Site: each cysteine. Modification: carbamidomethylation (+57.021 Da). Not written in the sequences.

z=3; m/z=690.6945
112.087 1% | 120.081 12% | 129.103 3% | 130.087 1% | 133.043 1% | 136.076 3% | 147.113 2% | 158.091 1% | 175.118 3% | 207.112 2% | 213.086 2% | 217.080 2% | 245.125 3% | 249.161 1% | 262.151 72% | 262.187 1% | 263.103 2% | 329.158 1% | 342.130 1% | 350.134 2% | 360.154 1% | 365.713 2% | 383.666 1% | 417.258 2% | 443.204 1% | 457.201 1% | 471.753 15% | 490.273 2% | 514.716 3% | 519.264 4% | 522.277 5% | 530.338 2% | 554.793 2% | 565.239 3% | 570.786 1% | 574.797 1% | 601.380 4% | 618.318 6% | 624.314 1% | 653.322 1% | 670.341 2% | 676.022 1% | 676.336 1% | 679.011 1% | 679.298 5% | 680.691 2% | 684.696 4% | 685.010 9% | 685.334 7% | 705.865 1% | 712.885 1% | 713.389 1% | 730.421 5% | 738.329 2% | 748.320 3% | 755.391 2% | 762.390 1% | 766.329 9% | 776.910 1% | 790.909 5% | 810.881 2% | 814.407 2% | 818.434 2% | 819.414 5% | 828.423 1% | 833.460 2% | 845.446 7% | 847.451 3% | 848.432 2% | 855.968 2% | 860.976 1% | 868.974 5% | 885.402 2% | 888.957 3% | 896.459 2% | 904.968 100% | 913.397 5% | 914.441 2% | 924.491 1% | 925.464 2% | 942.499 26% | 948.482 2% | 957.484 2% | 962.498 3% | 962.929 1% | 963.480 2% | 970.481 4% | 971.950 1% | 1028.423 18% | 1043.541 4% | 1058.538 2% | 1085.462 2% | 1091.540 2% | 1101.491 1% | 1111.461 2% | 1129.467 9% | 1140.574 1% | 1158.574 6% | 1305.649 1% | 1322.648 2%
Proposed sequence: IYRNLYREGSSIGAIDSR (almost certain, 99%)
Formula: C89H144N28O29 | Theoretical neutral mass: 2069.0654 Da | Cleavages seen: 13 of 17 | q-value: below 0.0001 | Source protein: Citrate synthase, mitochondrial (Cs, Q9CZU6) | Protein's organism: Mus musculus | Precursor neutral mass: 2069.062 Da | Order not fixed by the main ion series: I1-R3, L5-Y6, G9-S10
Explained peaks: y1 at 175.118 | y2 at 262.151 | y6 at 618.318 | y8 at 818.434 | y10 at 962.498 | y11 at 1091.540 | y12^2+ at 624.314 | y14^2+ at 762.390 | y15^2+ at 819.414 | b7^2+ at 490.273 | b8^2+ at 554.793 | b11^2+ at 670.341 | b13^2+ at 755.391 | b14^2+ at 790.909 | b15^2+ at 847.451 | b16^2+ at 904.968 | b17^2+ at 948.482 | y1-NH3 at 158.091 | y2-NH3 at 245.125 | y3-NH3 at 360.154 | y7-H2O at 713.389 | y16-NH3^2+ at 888.957 | y17-NH3^2+ at 970.481 | b9-NH3^2+ at 574.797 | b11-NH3 at 1322.648 | b16-NH3^2+ at 896.459 | a2 at 249.161 | precursor-H2O^3+ at 684.696 | precursor-NH3^3+ at 685.010 | imm R-NH3 at 112.087 | imm Y at 136.076
Probably mixed in: GRGTFCSFDTPDEAIRNK (3+, m/z 690.99): y1 at 147.113 | y3 at 417.258 | b5 at 519.264 | y4 at 530.338 | y5 at 601.380 | b6 at 679.298 | y6 at 730.421 | b7 at 766.329 | y7 at 845.446 | b8 at 913.397 | y8 at 942.499 | b9 at 1028.423 | y9 at 1043.541 | b10 at 1129.467 | y10 at 1158.574

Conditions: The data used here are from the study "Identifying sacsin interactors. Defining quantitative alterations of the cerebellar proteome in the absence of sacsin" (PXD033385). Organisms in this study: Homo sapiens and Mus musculus. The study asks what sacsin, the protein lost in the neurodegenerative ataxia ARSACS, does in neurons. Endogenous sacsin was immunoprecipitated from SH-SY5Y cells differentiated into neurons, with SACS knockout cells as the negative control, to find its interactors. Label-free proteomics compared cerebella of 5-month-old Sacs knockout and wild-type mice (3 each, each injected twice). Sample conditions: strain: C57BL/6; material: cerebellum; genotype: wild type; extract: whole tissue lysate (8 M urea); method: Orbitrap Exploris 480. Cleavage enzyme: trypsin. Fragmented by HCD.